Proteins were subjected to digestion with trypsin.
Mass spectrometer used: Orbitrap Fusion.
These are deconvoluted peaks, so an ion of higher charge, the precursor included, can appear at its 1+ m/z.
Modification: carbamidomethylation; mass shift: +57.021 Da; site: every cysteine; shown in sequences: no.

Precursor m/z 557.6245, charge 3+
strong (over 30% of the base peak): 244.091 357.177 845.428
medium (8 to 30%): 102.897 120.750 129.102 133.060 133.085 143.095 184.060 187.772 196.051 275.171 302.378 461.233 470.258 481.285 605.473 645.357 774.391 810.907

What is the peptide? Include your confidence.
DQLIQDIAEAIDAQK
Confidence: firm

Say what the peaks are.
129.102: y1-H2O
244.091: b2
275.171: y2
357.177: b3
461.233: y4
470.258: b4
645.357: y6
774.391: y7
845.428: y8

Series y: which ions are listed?
y2, y4, y6, y7 and y8.

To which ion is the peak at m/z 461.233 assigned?
The identity of the m/z 461.233 peak is y4: the last 4 residues (DAQK), charge 1+.

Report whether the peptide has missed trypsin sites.
No site was missed.